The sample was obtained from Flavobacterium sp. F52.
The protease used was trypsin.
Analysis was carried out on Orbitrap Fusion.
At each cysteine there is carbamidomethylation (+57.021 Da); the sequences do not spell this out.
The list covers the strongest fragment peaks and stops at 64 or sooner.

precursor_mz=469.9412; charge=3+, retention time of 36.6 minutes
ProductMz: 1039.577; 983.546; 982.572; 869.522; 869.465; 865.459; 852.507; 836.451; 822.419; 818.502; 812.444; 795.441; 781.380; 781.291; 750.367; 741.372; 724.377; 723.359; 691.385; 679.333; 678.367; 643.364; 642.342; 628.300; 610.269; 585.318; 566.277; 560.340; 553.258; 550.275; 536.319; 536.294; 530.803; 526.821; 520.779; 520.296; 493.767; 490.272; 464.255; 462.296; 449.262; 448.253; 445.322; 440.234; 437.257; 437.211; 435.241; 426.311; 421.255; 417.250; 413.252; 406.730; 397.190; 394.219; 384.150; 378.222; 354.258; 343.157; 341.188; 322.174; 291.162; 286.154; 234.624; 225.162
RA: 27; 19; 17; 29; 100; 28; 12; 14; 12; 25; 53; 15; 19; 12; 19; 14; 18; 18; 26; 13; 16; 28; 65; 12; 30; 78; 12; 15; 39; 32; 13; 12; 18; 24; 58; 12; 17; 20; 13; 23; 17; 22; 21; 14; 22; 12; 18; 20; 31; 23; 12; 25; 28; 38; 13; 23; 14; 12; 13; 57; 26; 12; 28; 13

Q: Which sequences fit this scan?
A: VGIVGIGGLGHMGIK 99%

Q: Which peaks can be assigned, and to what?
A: y7++ (378.22), y8++ (406.73), y9++ (435.24), y4 (448.25), y11++ (520.30), y5 (585.32), y6 (642.34), y8 (812.44), y9 (869.47), y11 (1039.58)

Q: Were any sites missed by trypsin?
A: It has none.

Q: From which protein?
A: Aldehyde reductase YahK (yahK, A0AAC9GK95, Flavobacterium anhuiense), residues 181 to 195; number of other genes with the same peptide: 2.

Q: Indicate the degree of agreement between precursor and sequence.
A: Against the calculated m/z of 469.9429, the error is -3.6 ppm.

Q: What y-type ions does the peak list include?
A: y4, y5, y6, y7, y8, y9 and y11.